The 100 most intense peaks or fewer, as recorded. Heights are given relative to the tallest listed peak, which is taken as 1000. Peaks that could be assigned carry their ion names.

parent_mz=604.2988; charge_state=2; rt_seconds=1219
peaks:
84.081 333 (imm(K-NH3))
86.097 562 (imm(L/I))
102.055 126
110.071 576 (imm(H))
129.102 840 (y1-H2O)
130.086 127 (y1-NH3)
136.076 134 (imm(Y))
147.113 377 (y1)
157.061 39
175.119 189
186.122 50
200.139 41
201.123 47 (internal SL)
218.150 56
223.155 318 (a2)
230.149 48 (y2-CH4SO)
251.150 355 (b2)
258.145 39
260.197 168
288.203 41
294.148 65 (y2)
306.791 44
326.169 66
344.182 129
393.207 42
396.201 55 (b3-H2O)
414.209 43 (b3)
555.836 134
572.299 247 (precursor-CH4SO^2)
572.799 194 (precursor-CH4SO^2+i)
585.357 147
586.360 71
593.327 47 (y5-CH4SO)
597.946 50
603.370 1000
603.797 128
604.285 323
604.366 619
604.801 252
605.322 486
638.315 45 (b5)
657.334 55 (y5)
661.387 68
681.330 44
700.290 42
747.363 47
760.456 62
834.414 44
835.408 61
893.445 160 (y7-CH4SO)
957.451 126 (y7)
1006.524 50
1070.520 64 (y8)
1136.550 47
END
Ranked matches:
1) HLYHSLYM[Oxidation]K [99%]
Elemental formula: C56H82N14O14S; Error: -2.1 ppm; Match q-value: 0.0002; From protein: Ribosomal protein L19 (100122206, A0A7M7QWL6); Residues: 118-126; Organism: Nasonia vitripennis; Neutral mass: 1206.583 Da; Order taken from the database: L6-Y7

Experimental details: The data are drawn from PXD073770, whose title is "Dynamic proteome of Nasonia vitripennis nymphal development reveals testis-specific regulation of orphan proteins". The sample comes from Nasonia vitripennis. Protein digestion was performed with trypsin. Instrument used: Q Exactive HF.